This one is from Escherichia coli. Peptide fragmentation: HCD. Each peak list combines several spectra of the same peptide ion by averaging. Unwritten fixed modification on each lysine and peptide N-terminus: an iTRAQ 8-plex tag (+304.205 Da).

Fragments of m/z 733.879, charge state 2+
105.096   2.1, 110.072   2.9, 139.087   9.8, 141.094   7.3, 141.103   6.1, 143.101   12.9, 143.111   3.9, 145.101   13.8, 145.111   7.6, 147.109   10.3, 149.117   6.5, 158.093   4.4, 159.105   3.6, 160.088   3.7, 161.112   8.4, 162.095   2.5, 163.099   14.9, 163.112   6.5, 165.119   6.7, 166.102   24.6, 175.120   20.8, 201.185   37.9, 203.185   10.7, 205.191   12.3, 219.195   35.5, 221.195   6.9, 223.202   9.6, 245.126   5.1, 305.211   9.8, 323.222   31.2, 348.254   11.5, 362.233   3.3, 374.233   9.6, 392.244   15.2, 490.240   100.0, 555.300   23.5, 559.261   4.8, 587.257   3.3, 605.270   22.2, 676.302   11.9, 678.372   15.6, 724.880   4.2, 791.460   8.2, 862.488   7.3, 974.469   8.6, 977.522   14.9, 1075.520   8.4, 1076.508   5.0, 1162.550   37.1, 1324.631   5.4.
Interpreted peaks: y1 +R at 175.120, y5 at 490.240, y6 +N[Deamidated] at 605.270, y7 +A at 676.302, y10 +GQL at 974.469, y11 +T at 1075.520, b1 +S at 392.244, b4 +TGQ at 678.372, b5 +L at 791.460, b6 +A at 862.488, b7 +N[Deamidated] at 977.522, y1-NH3 at 158.093, y2-NH3 at 245.126, y6-H2O at 587.257, precursor-H2O++ at 724.880, whole tag at 305.211, y11 M+1 at 1076.508
Candidate: STGQLAN[Deamidated]GGNSR
Probability: 99%
Alternative assignments: nothing close
Modified residues: deamidation on N7
Elemental formula: C51[13C]7H99N20[15N]O23
Calculated mass: 1465.7428 Da
Explained intensity: 40%
Backbone bonds with an ion: 7 of 11
From protein: Penicillin-binding protein 1A (mrcA, P02918)
Protein's organism: Escherichia coli
Order taken from the database: G3-Q4, G8-S11